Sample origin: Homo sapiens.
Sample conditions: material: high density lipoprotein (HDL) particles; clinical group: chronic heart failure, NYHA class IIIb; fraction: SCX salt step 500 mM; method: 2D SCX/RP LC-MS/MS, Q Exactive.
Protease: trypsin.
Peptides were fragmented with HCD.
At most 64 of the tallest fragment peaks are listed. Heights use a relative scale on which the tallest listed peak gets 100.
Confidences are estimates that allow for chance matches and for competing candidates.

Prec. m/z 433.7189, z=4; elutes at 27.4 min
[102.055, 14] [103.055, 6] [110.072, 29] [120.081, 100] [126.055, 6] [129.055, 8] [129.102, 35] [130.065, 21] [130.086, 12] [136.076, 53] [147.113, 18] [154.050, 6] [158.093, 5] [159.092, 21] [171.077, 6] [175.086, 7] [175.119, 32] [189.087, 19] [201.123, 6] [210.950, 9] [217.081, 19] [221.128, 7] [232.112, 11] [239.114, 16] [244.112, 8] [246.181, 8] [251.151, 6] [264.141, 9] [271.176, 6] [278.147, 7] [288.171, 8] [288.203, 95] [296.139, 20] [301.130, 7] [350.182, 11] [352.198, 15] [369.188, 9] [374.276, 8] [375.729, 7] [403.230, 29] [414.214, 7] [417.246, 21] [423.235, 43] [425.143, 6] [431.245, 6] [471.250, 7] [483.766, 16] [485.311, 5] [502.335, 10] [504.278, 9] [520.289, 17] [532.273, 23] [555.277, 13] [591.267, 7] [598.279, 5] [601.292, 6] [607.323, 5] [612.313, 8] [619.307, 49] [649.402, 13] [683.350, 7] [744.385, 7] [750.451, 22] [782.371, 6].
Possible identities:
* M[Oxidation]REWFSETFQKVK (confidence 99%)
Mods: oxidation on M1; Chemical formula: C79H118N20O22S; Monoisotopic mass: 1730.8450 Da; Error: +0.8 ppm; Cleavages seen: 7 of 12; Protein's organism: Homo sapiens; Measured neutral mass: 1730.846 Da; Residues whose order the peaks leave open: M1-F5, S6-E7
Fragment ions: imm(E) (102.055), imm(F) (120.081), y1-18 (129.102), y1-17 (130.086), y1 (147.113), imm(W) (159.092), y2 (246.181), b4-18^2 (301.130), b3-64 (369.188), y3 (374.276), y6^2 (375.729), y7-18^2 (431.245), y8^2 (483.766), y4-17 (485.311), y4 (502.335), y5 (649.402), y6 (750.451)